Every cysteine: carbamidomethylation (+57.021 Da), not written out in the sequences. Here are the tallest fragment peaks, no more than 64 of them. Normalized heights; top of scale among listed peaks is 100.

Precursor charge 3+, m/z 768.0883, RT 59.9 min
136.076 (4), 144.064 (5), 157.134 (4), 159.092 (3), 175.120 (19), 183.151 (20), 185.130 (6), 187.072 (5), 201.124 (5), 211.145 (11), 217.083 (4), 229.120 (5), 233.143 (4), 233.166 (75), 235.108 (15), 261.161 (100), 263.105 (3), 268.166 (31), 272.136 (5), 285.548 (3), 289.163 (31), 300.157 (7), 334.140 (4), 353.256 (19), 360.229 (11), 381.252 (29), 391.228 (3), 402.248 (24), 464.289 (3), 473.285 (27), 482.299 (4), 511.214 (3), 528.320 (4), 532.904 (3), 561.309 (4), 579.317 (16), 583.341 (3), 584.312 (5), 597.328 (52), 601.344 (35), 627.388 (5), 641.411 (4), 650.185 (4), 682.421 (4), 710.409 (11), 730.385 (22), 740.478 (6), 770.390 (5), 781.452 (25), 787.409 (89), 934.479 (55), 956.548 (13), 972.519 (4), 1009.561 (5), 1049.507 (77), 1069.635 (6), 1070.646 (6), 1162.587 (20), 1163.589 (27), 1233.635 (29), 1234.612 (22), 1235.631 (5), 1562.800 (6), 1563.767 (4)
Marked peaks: y1+ +R 175.120 | y2+ +N 289.163 | y3+ +L 402.248 | y4+ +A 473.285 | y5+ +Q 601.344 | y6+ +E 730.385 | y7+ +G 787.409 | y8+ +F 934.479 | y9+ +D 1049.507 | y10+ +I 1162.587 | y11+ +A 1233.635 | y14+ +TN(deam)I 1562.800 | b2+ +FL 261.161 | b3+ +V 360.229 | b6+ +PLG 627.388 | b7+ +I 740.478 | b9+ +TN(deam) 956.548 | b10+ +I 1069.635 | y2-NH3+ 272.136 | y5-NH3+ 584.312 | y7-NH3+ 770.390 | a2+ 233.166 | int IA-CO 157.134 | int PL-CO 183.151 | int IA 185.130 | int GE 187.072 | int N(deam)I-CO 201.124 | int PL 211.145 | int TN(deam) 217.083 | int N(deam)I 229.120 | int DF-CO 235.108 | int DF 263.105 | int PLG 268.166 | int N(deam)IA 300.157 | int FGE 334.140 | int PLGI 381.252 | int PLGIT 482.299 | int PLGITN(deam) 597.328 | b10+ M+1 1070.646 | y10+ M+1 1163.589
Match: FLVPLGITN(deam)IAIDFGEQALNR 0.98
Elemental formula: C106H168N26O31 | Intensity explained: 85% | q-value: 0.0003 | Neutral mass: 2301.243 Da | Stretches of unproven order: F1-L2, P4-G6, T8-N9

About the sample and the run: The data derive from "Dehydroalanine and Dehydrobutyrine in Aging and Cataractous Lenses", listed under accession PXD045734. The sample derives from Homo sapiens. Conditions of this sample: material: lens fiber cells; extract: urea-insoluble fraction. enzyme=trypsin. These are HCD spectra acquired on Q Exactive.